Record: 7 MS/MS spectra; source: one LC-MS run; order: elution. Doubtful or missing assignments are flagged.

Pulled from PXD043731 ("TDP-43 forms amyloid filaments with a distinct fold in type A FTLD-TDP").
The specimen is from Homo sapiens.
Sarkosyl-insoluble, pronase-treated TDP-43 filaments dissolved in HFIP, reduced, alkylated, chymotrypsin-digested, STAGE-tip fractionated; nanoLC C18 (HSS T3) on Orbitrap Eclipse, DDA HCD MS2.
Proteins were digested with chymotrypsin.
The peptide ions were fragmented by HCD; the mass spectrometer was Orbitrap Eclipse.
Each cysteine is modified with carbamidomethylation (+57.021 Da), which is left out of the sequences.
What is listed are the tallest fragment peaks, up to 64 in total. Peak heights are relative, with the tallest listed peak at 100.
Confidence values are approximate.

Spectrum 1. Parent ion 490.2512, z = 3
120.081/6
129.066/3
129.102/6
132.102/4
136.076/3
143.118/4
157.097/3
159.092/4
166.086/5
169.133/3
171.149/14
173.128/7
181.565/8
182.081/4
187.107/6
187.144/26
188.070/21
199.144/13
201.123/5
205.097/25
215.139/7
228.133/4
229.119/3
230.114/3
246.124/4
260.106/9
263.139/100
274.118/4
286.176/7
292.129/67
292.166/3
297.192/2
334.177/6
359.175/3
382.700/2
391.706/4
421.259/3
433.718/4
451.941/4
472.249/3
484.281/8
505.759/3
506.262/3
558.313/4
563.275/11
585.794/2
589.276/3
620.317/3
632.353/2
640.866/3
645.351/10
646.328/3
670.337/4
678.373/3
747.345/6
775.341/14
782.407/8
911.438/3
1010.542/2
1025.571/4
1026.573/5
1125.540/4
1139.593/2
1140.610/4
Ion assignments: 120.081 is immonium F; 129.066 is b2; 166.086 is y1; 230.114 is b3; 382.700 is y6-H2O^2+; 391.706 is y6^2+; 421.259 is y3; 505.759 is y8^2+; 506.262 is y8^2+ isotope; 558.313 is y4; 563.275 is y9^2+; 645.351 is y5; 670.337 is y11^2+; 782.407 is y6; 911.438 is y7; 1125.540 is y9
Peptide: GATIDVEHSHVRF with an M+1 precursor
Reliability: 0.90
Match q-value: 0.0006
Precursor neutral mass: 1467.732 Da (M+1 peak)
Residues the ladder does not order: G1-A2, V11-R12

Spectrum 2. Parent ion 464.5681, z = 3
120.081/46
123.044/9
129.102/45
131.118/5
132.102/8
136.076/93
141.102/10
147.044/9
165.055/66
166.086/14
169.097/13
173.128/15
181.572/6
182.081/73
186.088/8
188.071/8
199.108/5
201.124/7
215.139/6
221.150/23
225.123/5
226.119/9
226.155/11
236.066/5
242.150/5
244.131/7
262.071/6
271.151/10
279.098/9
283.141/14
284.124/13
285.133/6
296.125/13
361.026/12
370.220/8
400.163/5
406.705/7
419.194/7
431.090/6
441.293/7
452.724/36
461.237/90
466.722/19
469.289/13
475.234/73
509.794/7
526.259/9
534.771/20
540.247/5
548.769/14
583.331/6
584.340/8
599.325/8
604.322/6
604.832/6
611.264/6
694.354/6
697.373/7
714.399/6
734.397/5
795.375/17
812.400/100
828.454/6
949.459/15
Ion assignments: 120.081 is immonium F; 136.076 is immonium Y; 182.081 is y1; 271.151 is b3; 285.133 is int. HF; 370.220 is b4; 400.163 is int. DHF; 406.705 is b8^2+; 441.293 is a5; 466.722 is b9-NH3^2+; 469.289 is b5; 475.234 is b9^2+; 548.769 is b10^2+; 583.331 is b6; 697.373 is b7; 795.375 is b8-NH3; 812.400 is b8; 949.459 is b9
Peptide: GGRVVNNDHFLY with an M+1 precursor
Reliability: 0.99
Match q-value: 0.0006
Precursor neutral mass: 1390.682 Da (M+1 peak)
Residues the ladder does not order: G1-R3

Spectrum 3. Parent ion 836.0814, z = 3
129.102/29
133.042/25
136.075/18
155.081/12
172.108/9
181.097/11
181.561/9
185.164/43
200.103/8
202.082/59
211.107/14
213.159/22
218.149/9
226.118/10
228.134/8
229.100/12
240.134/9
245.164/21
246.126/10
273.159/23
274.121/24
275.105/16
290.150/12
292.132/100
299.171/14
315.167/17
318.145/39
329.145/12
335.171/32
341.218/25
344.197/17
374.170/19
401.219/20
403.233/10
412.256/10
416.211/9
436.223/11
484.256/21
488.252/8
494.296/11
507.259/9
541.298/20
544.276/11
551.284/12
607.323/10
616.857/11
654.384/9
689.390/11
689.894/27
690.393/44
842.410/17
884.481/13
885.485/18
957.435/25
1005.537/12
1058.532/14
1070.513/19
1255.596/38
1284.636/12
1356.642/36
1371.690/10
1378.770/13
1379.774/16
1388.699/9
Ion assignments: 133.042 is immonium C(cam); 185.164 is a2; 213.159 is b2; 274.121 is y2-H2O; 292.132 is y2; 299.171 is int. VQA; 329.145 is int. QAE; 341.218 is b3; 412.256 is b4; 541.298 is b5; 654.384 is b6; 1284.636 is b12; 1371.690 is b13
Peptide: IVQAEIGQKDSDSKLVENCVCL with an M+1 precursor
Reliability: 0.70
Could also be: IVQAEIGQKDSDSKLVEN[Deamidated]CVCL (prob. 0.20)
The 1 Da shift has two readings: isotope or deamidation.
Precursor neutral mass: 2505.222 Da (M+1 peak)

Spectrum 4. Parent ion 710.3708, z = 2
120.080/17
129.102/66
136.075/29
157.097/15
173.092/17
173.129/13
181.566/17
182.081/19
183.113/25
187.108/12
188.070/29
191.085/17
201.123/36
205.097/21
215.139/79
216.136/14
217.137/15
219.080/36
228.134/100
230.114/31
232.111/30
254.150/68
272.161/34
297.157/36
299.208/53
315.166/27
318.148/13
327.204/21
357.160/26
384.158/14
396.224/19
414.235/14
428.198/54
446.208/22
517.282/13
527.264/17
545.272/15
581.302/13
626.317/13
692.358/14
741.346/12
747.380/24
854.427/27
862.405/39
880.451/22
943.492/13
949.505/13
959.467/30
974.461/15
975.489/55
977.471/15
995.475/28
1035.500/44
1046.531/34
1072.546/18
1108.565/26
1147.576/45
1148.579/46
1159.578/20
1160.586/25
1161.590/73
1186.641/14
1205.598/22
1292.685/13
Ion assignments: 173.092 is b2; 205.097 is y1; 254.150 is b3-H2O; 272.161 is b3; 517.282 is y4; 747.380 is y6; 862.405 is y7; 975.489 is y8; 1046.531 is y9; 1147.576 is y10; 1148.579 is y10 isotope
Peptide: ATVTALDTERGVW with an M+1 precursor
Reliability: 0.99
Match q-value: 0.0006
Precursor neutral mass: 1418.727 Da (M+1 peak)
Residues the ladder does not order: A1-T2, T8-E9, R10-V12

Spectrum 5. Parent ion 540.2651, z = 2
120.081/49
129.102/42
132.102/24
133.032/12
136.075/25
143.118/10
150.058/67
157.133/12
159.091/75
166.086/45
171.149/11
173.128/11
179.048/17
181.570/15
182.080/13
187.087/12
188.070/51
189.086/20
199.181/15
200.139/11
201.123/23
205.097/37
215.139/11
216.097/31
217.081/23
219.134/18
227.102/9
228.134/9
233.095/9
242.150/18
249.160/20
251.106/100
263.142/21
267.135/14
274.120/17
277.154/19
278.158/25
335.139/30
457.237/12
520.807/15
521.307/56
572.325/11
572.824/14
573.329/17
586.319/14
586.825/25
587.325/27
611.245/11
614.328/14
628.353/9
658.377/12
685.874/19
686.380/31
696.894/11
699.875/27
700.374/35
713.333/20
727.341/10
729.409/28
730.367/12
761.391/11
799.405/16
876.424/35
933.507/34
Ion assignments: 150.058 is y1; 216.097 is b2; 233.095 is y2-H2O; 251.106 is y2; 457.237 is b4; 713.333 is b7-NH3
Peptide: TNLQMAAVTM
Reliability: 0.99
Mass error: +0.5 ppm
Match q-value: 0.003
Precursor neutral mass: 1078.516 Da
Cleavage: one end was not made by the enzyme
Residues the ladder does not order: T1-N2, L3-Q4, M5-V8

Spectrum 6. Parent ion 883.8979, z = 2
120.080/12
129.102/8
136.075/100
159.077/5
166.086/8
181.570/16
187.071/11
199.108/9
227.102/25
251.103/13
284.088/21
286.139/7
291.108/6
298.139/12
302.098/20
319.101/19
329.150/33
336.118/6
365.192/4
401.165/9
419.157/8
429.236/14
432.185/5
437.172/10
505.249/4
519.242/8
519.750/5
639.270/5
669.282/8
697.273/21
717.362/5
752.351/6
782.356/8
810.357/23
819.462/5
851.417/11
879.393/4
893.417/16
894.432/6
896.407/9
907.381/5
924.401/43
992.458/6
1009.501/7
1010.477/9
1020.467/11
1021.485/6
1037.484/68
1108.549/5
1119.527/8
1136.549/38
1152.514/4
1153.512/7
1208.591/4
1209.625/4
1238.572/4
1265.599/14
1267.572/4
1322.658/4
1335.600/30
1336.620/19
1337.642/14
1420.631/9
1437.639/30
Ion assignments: 120.080 is immonium F; 136.075 is immonium Y; 159.077 is a2; 166.086 is y1; 187.071 is b2; 284.088 is int. EGD-H2O; 286.139 is b3; 302.098 is int. EGD; 329.150 is y2; 336.118 is int. GDY; 365.192 is int. NHL; 401.165 is int. VEGD; 519.242 is b9^2+; 669.282 is a6; 697.273 is b6; 782.356 is a7; 810.357 is b7; 896.407 is a8; 907.381 is b8-NH3; 924.401 is b8; 1020.467 is b9-NH3; 1037.484 is b9; 1108.549 is a10; 1119.527 is b10-NH3; 1136.549 is b10; 1265.599 is b11; 1437.639 is b13
Peptide: DAVCNHLNLVEGDYF with an M+1 precursor
Reliability: 0.99
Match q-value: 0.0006
Precursor neutral mass: 1765.781 Da (M+1 peak)
Residues the ladder does not order: D1-A2, C4-H6, G12-D13

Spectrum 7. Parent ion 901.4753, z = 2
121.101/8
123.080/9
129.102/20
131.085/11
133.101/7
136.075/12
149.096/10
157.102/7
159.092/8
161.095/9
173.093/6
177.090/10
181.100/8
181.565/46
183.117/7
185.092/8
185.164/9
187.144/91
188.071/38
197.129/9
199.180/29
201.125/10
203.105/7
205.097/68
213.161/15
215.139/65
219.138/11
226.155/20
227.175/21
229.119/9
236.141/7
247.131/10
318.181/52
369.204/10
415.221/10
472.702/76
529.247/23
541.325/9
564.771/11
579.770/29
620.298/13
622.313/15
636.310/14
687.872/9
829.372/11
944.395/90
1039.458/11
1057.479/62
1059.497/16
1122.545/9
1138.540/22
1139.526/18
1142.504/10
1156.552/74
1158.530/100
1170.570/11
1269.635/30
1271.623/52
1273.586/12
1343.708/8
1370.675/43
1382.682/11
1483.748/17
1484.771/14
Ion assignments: 159.092 is immonium W; 187.144 is a2; 197.129 is b2-H2O; 205.097 is y1; 215.139 is b2; 318.181 is y2; 541.325 is b5; 579.770 is b11^2+; 636.310 is b12^2+; 1158.530 is b11; 1271.623 is b12; 1370.675 is b13; 1483.748 is b14
Peptide: TLPKTDSGNEDLVIIW with an M+1 precursor
Reliability: 0.90
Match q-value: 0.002
Precursor neutral mass: 1800.936 Da (M+1 peak)
Residues the ladder does not order: T1-L2, P3-T5, D6-D11